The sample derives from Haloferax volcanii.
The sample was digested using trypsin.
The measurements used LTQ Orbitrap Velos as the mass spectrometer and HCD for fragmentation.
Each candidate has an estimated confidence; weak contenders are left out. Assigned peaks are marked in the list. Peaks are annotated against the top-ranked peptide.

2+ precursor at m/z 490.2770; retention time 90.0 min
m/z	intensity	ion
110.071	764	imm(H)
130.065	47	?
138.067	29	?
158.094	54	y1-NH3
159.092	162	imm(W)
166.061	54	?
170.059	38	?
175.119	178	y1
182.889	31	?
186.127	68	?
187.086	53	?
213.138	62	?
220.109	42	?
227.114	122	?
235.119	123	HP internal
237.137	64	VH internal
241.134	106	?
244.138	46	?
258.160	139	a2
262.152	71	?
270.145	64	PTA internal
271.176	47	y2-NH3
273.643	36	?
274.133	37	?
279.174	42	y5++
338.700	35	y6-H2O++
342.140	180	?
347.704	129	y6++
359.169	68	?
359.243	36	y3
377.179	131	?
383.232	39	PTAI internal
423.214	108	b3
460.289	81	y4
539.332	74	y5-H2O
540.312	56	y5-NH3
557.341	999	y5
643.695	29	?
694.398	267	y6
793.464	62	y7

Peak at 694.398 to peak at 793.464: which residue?
Delta = 99.066; match: valine (V) (residue mass 99.068).

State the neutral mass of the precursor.
First m/z − 1.00728, then × 2: 978.539 Da.

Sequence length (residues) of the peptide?
It contains 8 residues.

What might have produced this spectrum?
WVHPTAIR [99%]

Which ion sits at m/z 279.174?
m/z 279.174: y5++, the last 5 residues (PTAIR), charge 2+.

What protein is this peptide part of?
NUDIX domain-containing protein (JK351_12485, A0A8T5C3S2), residues 107 to 114; the same sequence is also encoded elsewhere (other genes: 3).

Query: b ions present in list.
b3.